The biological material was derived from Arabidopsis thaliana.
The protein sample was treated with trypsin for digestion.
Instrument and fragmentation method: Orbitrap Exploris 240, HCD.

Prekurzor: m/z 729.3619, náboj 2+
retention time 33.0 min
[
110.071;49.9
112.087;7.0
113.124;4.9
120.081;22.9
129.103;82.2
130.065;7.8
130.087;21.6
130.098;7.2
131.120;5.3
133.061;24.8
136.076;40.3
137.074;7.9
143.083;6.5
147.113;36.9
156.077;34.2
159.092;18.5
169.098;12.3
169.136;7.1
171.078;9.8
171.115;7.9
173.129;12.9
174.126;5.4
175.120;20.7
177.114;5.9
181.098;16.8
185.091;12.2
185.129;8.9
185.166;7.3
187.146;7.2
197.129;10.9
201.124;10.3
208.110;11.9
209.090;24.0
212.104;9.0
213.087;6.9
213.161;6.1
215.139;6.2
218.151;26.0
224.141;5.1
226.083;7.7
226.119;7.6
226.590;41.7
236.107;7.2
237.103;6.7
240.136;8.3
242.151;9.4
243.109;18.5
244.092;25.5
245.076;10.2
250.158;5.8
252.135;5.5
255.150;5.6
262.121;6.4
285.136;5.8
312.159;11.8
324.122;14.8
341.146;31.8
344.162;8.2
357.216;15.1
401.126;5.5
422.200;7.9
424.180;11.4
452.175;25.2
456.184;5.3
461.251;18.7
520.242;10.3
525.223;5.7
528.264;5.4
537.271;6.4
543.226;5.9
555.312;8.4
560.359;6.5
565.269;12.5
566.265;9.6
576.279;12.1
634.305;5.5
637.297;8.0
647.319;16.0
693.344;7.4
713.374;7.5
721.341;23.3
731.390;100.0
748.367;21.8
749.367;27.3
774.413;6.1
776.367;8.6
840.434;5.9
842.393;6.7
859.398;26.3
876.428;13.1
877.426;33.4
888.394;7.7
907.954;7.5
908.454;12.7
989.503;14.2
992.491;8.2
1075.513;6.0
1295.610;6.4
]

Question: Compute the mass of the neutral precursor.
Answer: 1456.709 Da, found by subtracting 1.00728 from the m/z and multiplying the difference by 2.

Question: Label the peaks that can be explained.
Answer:
147.11 → y1 +K
218.15 → y2 +A
461.25 → y4 +GW
576.28 → y5 +D
647.32 → y6 +A
748.37 → y7 +T
876.43 → y8 +Q
989.50 → y9 +L
226.12 → b2 +QP
341.15 → b3 +D
129.10 → y1-H2O
130.09 → y1-NH3
201.12 → y2-NH3
859.40 → y8-NH3
208.11 → b2-H2O
209.09 → b2-NH3
324.12 → b3-NH3
452.18 → b4-NH3
565.27 → b5-NH3
244.09 → int ADG
159.09 → imm. W

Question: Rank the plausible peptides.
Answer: QPDQLQTADGWAK - high, 99%

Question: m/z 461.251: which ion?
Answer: Peak m/z 461.251 -> y4: the last 4 residues (GWAK), charge 1+.

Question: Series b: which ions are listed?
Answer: b2 and b3.